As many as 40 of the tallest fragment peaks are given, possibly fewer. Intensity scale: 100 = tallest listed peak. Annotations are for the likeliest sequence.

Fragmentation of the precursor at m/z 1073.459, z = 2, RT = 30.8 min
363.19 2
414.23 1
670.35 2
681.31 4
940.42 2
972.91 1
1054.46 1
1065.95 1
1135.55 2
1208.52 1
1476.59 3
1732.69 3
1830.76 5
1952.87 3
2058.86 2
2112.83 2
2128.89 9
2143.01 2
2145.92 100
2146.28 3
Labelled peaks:
363.19	y3 +ESK
681.31	y6 +NGF
940.42	y8 +C(+57.02)V
1054.46	y9 +N
1476.59	y12 +C(+57.02)FD
1732.69	y14 +QQ
972.91	y16++ +LV
414.23	b4
670.35	b6 +QQ
2145.92	parent
Peptide candidates:
1. SNLVQQC(+57.02)FDNC(+57.02)VNGFESK (90%)
Modifications: carbamidomethylation on C7 and carbamidomethylation on C11 | Molecular formula: C89H136N26O32S2 | Intensity explained: 80% | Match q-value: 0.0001 | Organism: Periconia digitata

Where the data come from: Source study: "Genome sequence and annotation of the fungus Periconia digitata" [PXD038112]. The biological source of the sample is Periconia digitata. Proteomic data were generated to support genome annotation of the fungus Periconia digitata, grown in several liquid media. Mycelium proteins were extracted sequentially with different buffers and analysed by LC-MS/MS. Sample details: strain: Y3 (CNCM I-4278); material: mycelium. Digestion was done with trypsin. The data come from timsTOF Pro.